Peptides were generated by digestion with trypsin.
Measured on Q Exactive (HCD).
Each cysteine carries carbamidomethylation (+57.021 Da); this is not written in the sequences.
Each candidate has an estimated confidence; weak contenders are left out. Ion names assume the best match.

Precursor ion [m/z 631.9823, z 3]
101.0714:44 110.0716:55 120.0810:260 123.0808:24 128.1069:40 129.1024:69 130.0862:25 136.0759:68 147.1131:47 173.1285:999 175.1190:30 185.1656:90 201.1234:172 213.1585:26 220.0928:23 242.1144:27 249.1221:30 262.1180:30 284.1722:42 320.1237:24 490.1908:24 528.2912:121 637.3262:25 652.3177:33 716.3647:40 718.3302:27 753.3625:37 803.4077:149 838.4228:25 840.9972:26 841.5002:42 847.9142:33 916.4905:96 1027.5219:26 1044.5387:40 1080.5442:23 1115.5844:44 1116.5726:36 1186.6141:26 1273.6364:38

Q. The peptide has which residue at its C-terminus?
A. It is lysine (K).

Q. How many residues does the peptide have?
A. Its length is 18 residues.

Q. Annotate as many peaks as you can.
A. {"147.1131": "y_1 +K", "284.1722": "y_2 +H", "528.2912": "y_4 +PF", "716.3647": "y_6 +ST", "803.4077": "y_7 +S", "916.4905": "y_8 +L", "1044.5387": "y_9 +Q", "1115.5844": "y_10 +A", "1186.6141": "y_11 +A", "1273.6364": "y_12 +S", "637.3262": "y_12(2+)", "201.1234": "b_2 +SI", "129.1024": "y_1-18", "130.0862": "y_1-17", "1027.5219": "y_9-17", "838.4228": "y_16-18(2+)", "173.1285": "a_2", "249.1221": "FT internal", "320.1237": "GDF internal", "101.0714": "immonium Q", "110.0716": "immonium H", "120.0810": "immonium F"}

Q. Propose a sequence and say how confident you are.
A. {"SIGDFTSAAQLSSTPFHK": "high, 99%"}